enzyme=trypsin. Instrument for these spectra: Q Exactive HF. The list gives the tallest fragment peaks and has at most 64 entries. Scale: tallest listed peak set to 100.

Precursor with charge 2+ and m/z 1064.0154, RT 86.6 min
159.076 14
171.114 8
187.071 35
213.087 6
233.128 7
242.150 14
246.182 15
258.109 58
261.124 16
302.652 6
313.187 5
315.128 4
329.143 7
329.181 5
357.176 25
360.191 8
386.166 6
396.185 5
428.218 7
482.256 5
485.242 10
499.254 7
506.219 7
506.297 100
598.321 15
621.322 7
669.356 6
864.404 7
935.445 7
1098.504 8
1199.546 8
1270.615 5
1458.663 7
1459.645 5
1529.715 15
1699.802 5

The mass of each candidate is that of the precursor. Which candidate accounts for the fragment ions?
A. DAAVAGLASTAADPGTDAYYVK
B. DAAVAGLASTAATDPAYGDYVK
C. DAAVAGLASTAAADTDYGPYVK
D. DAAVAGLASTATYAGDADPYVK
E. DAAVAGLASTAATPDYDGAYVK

D fits best. The counts of b and y ions that match are 13 for A, 13 for B, 14 for C, 18 for D and 13 for E.

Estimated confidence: 99%
Labelled peaks: y2 (246.182), y4 (506.297), y5 (621.322), y8 (864.404), y9 (935.445), y10 (1098.504), y11 (1199.546), y12 (1270.615), y14 (1458.663), y15 (1529.715), y17 (1699.802), b2 (187.071), b3 (258.109), b4 (357.176), b5 (428.218), b6 (485.242), b7 (598.321), b8 (669.356), a2 (159.076), a4 (329.181), internal-AV (171.114), internal-DP (213.087), internal-PY-28 (233.128), internal-AAV (242.150), internal-PY (261.124), internal-AAVA (313.187), internal-AGDA (315.128), internal-PYV (360.191)